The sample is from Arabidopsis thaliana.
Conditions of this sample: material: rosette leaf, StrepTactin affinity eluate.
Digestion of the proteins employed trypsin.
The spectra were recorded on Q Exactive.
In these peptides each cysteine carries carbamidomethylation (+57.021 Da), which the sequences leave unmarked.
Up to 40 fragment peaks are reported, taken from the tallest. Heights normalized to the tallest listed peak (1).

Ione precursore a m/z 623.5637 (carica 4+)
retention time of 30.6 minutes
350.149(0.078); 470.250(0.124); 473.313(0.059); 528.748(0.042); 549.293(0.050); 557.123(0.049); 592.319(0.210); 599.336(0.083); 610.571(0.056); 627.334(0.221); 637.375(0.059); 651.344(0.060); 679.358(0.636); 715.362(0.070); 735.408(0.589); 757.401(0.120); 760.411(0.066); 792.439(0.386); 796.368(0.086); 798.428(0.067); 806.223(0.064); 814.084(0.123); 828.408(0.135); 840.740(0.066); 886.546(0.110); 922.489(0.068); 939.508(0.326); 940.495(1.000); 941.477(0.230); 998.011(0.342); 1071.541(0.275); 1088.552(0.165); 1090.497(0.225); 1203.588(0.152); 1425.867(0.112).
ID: MAFFDPSRPQDFLFISGTKMR
Confidence in the match: fairly confident, 90%
Could also be: n/a
Modified residues: none | Formula: C114H171N29O30S2 | Theoretical neutral mass: 2490.2188 Da | Error: +2.8 ppm | Protein match: ATP sulfurylase 1, chloroplastic (APS1, Q9LIK9) | Species: Arabidopsis thaliana | Residues whose order the peaks leave open: M1-F3, P6-L13, G17-R21
Fragment assignments: 350.149 [b3]; 470.250 [y8^2+]; 592.319 [y5]; 627.334 [y16^3+]; 679.358 [y6]; 792.439 [y7]; 922.489 [y8-NH3]; 939.508 [y8]; 940.495 [y16^2+]; 998.011 [y17^2+]; 1071.541 [y18^2+]